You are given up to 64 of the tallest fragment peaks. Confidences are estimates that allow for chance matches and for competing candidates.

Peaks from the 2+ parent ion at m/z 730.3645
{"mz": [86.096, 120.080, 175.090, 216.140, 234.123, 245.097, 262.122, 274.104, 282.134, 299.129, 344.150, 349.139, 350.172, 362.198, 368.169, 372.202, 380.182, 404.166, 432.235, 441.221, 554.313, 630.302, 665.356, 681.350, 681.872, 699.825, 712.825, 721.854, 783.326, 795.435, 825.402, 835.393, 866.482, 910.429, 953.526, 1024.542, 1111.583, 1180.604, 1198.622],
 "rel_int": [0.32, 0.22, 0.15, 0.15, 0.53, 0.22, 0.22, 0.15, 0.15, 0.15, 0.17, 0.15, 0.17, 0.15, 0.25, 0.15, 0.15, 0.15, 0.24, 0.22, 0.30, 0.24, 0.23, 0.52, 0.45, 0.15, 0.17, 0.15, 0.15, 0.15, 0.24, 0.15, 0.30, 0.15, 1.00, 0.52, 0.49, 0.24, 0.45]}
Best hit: NFSSASALQIHER (firm)
Mods: none; Precursor mass error: -4.9 ppm; Explained intensity: 53%; Backbone bonds with an ion: 8 of 12; From protein: Sal-like protein 4 (SALL4, Q9UJQ4); Protein positions: 878-890; Measured neutral mass: 1458.714 Da
Labelled peaks: 86.096 imm L/I | 120.080 imm F | 234.123 a2 | 245.097 b2-NH3 | 262.122 b2 | 441.221 y3 | 554.313 y4 | 721.854 precursor-NH3++ | 795.435 y6 | 866.482 y7 | 953.526 y8 | 1024.542 y9 | 1111.583 y10 | 1180.604 y11-H2O | 1198.622 y11

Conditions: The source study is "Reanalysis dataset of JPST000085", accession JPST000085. Origin (species): Homo sapiens. Sample details: strain: 585A1 induced pluripotent stem cell line; material: cells. Proteolysis was carried out with trypsin. Recorded on TripleTOF 5600.